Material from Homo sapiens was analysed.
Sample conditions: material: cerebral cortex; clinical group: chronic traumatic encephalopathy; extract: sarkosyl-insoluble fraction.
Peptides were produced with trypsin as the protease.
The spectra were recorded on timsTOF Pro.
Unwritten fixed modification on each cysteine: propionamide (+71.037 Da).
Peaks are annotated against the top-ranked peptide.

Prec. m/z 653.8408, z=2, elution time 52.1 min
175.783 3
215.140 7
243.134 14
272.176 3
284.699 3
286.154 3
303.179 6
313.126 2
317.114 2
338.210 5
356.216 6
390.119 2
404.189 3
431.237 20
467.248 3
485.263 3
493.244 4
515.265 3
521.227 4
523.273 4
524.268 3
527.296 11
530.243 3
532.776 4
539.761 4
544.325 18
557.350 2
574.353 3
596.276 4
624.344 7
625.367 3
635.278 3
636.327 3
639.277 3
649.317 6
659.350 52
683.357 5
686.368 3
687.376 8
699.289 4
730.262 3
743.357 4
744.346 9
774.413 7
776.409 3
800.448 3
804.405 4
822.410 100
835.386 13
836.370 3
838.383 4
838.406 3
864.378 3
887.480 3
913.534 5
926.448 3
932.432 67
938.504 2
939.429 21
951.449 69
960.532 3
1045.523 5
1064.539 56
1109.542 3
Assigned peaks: y2 303.179; y3 431.237; y4 544.325; y5 659.350; y6 822.410; y7 951.449; y8 1064.539; y8 2+ 532.776; b2 243.134; b3 356.216; b4 485.263; y2-NH3 286.154; y4-NH3 527.296; y6-H2O 804.405; y8-NH3 2+ 524.268; b3-H2O 338.210; b4-H2O 467.248; a2 215.140; internal-LEYD 521.227
Match: ELLEYDLQQR, very strong, 99%
PTMs: none
Calculated monoisotopic mass: 1305.6565 Da
Intensity explained: 60%
Bonds covered: 7 of 9
Taxon: Homo sapiens
Order not fixed by the main ion series: E1-L2, Q9-R10